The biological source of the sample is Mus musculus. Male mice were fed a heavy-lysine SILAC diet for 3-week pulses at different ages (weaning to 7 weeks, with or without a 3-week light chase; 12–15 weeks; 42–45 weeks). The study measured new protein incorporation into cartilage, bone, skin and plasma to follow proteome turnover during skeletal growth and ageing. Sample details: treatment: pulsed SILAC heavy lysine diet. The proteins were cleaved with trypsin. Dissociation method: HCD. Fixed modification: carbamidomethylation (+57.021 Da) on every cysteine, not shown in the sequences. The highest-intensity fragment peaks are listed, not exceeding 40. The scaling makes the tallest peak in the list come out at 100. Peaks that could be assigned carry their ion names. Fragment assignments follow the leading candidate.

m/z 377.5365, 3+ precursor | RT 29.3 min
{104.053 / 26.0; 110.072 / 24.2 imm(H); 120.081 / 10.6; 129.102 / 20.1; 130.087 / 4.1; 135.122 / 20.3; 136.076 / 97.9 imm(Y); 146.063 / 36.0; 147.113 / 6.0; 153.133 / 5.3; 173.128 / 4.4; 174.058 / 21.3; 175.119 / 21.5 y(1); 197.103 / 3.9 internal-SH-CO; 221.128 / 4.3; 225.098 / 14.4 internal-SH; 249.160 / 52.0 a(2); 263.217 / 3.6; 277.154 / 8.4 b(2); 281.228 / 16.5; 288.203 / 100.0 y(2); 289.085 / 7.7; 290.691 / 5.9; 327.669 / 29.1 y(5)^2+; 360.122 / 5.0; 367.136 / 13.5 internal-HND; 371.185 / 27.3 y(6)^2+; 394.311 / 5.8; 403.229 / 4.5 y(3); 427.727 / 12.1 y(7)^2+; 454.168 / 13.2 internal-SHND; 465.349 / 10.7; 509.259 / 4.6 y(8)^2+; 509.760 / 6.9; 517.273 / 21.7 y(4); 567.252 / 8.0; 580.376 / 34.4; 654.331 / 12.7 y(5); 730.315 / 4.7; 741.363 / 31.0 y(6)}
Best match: LYLSHNDIR
Posterior probability: 0.99
Modifications: none; Elemental formula: C50H79N15O15; Calculated monoisotopic mass: 1129.5880 Da; Mass error: -0.3 ppm; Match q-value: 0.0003; Species: Mus musculus; Neutral mass: 1129.588 Da; Specificity: one end was not made by the enzyme